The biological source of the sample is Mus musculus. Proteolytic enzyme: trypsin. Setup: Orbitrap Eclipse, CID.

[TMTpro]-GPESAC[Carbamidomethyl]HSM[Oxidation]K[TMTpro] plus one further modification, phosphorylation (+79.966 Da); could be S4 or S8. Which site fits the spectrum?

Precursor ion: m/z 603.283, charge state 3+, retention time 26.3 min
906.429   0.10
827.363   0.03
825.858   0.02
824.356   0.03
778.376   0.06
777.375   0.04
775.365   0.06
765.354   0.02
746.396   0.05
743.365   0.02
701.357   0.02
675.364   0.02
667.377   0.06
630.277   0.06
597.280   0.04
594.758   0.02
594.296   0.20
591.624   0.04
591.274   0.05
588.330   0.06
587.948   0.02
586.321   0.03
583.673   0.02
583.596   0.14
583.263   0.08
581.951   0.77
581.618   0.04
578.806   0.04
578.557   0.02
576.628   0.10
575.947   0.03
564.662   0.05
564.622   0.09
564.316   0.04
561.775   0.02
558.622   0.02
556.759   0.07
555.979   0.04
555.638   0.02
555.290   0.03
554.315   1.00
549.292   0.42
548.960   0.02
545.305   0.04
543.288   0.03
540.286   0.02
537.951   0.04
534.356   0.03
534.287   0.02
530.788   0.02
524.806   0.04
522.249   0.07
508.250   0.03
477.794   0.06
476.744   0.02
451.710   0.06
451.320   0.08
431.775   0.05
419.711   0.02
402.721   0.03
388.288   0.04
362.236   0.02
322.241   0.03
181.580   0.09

y(4)²⁺ at 451.710, b(7)²⁺ at 522.249 and b(6) at 906.429 will fit S8 but will not fit S4. So it is S8: [TMTpro]-GPESAC[Carbamidomethyl]HS[Phospho]M[Oxidation]K[TMTpro].

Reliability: 99%
Marked peaks: 581.951 -> parent-CH4SO³⁺, 906.429 -> b(6), 451.320 -> y(1), 522.249 -> b(7)²⁺, 556.759 -> b(8)-H3PO4²⁺, 588.330 -> b(3), 451.710 -> y(4)²⁺, 667.377 -> y(3)-H3PO4, 630.277 -> b(9)-H3PO4²⁺, 746.396 -> b(5), 597.280 -> parent-H2O³⁺, 534.356 -> y(2)-CH4SO, 402.721 -> y(4)-H3PO4²⁺, 561.775 -> y(7)-H3PO4²⁺, 765.354 -> y(3), 419.711 -> y(4)-CH4SO²⁺, 701.357 -> y(3)-CH4SO, 675.364 -> b(4), 362.236 -> b(1)